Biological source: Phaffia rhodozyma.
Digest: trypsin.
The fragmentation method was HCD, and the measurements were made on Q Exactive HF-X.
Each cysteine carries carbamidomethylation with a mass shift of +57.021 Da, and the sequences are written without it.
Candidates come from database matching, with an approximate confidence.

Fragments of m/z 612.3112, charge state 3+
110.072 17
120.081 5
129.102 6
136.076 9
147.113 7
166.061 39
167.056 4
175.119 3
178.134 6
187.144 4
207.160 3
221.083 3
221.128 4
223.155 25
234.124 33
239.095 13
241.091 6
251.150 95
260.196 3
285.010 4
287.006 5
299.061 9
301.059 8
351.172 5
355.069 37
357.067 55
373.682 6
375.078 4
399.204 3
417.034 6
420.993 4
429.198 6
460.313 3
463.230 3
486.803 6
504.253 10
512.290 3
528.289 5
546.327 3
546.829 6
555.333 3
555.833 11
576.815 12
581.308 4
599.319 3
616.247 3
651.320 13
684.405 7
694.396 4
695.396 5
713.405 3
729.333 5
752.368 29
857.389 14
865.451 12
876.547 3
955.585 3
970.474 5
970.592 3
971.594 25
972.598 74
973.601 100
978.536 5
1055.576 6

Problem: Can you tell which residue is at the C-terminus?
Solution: Arginine, R.

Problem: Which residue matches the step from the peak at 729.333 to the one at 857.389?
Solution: Gap of 128.056 observed, consistent with residue mass 128.059 for glutamine (Q).

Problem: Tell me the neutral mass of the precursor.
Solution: A neutral mass of 1833.912 Da follows from (m/z − 1.00728) × 3.

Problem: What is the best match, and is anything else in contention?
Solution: YSNHNLQILTFNQSR, probability 0.99

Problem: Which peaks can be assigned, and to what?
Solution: [(110.072, "imm(H)"), (120.081, "imm(F)"), (136.076, "imm(Y)"), (175.119, "y1"), (429.198, "b7^2+"), (504.253, "y4"), (616.247, "b5"), (651.320, "y5"), (729.333, "b6"), (752.368, "y6"), (857.389, "b7"), (865.451, "y7"), (970.474, "b8"), (978.536, "y8")]

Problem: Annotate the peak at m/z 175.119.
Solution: The ion at m/z 175.119 is y1, corresponding to the last residue (R), charge 1+.